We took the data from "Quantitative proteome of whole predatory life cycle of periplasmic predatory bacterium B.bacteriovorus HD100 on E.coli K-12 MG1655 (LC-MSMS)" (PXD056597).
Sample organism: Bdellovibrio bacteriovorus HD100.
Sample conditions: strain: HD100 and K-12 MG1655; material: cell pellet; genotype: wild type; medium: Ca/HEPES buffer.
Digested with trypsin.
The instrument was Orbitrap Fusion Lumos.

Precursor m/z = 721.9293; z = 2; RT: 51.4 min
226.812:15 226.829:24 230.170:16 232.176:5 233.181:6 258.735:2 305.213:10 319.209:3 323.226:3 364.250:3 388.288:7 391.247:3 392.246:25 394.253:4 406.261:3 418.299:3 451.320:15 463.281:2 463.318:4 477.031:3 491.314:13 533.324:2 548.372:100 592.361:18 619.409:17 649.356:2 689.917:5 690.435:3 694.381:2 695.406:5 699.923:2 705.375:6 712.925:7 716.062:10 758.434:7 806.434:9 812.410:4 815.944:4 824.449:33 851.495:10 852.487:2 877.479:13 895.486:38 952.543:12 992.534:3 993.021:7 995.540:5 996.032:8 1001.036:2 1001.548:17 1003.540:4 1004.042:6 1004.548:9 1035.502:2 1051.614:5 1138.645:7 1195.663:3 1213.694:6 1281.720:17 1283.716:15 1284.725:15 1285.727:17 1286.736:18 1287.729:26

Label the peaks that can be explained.
tag ion at 305.213 | a1 at 364.250 | b1 at 392.246 | y1 at 451.320 | a2 at 463.318 | b2 at 491.314 | y2 at 548.372 | b3 at 592.361 | y3 at 619.409 | parent-H2O^2 at 712.925 | b5-H2O at 806.434 | b5 at 824.449 | y5 at 851.495 | b6-H2O at 877.479 | b6 at 895.486 | y6 at 952.543 | b7 at 992.534 | y7 at 1051.614

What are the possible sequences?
{"[TMTpro]-SVTMTAPK[TMTpro]": 0.99}

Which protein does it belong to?
23S rRNA methyltransferase (Bd1632, Q6MMJ6), residues 60 to 67.